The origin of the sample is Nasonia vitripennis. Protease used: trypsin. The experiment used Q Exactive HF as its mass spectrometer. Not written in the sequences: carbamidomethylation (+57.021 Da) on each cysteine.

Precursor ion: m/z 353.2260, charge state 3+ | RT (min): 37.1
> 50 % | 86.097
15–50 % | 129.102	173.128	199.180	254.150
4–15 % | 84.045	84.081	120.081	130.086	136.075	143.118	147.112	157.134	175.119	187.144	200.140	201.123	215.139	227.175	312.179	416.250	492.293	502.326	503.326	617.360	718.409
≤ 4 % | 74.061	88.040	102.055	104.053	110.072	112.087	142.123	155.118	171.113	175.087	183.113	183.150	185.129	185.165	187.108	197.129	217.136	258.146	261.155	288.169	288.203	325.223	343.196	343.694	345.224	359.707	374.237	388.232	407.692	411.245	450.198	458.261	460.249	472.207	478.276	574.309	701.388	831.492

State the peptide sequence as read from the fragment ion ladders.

For the precursor at m/z 353.2260 in charge state 3+, the neutral mass is 1056.656 Da.

y ladder, read from the C-terminal end, beginning with water plus a proton (19.018):
y1 147.112: +128.094 = K
y2 261.155: +114.043 = N
y3 374.237: +113.082 = L/I
y5 617.360: +243.123 = a gap consistent with D + K, or R + S
y6 718.409: +101.049 = T
y7 831.492: +113.083 = L/I
What is left from the last y ion to MH+: 226.17 = possibly L/I + L/I

Together the steps give <226.17>LT<243.123>LNK, with each open stretch written as its mass. Any L could be I.

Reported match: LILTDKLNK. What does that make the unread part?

LI weighs 226.168, for the gap of 226.17.
DK weighs 243.122, for the gap of 243.123.
The whole peptide comes to 1056.654 Da, against 1056.656 measured.

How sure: 99%
Marked peaks:
y1++: 74.06
imm K-NH3: 84.08
imm L/I: 86.10
imm D: 88.04
y1-H2O: 129.10
y1-NH3: 130.09
y1: 147.11
internal LT-CO: 187.14
internal LT-H2O: 197.13
a2: 199.18
internal LT: 215.14
b2: 227.18
y2: 261.16
y6++: 359.71
y3: 374.24
y7++: 416.25
internal LTDK: 458.26
y5: 617.36
y6-NH3: 701.39
y6: 718.41
y7: 831.49